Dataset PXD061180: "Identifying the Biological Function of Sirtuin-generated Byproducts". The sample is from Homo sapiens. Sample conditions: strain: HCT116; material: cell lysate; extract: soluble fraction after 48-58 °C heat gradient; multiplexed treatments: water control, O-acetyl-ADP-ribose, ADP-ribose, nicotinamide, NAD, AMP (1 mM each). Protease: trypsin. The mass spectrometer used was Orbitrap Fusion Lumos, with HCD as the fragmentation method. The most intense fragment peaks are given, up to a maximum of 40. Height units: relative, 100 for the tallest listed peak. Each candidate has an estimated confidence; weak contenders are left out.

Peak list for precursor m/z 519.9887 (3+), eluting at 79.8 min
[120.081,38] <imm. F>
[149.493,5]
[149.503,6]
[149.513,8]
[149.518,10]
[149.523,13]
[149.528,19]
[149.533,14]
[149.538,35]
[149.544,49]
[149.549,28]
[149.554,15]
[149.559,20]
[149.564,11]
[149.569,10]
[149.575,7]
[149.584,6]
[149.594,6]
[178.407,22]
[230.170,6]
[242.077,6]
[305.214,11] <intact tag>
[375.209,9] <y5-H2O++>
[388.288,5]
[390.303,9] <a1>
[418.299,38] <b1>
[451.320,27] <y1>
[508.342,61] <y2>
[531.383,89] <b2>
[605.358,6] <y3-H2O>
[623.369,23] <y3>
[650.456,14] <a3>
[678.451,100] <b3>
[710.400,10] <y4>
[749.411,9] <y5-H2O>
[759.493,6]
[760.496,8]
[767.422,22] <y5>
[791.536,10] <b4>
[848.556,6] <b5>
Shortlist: {"(tmtpro)-LLFLGSDGK(tmtpro)": "high, 99%"}
Mods: a TMTpro tag on the N-terminus and a TMTpro tag on K9
Chemical formula: C60[13C]14H122N12[15N]4O19
Mass error: +1.2 ppm
Intensity explained: 60%
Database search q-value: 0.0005
Protein match: Serine/threonine-protein kinase SMG1 (SMG1, Q96Q15)
Protein positions: 2140-2148
Protein's organism: Homo sapiens
Neutral mass: 1556.944 Da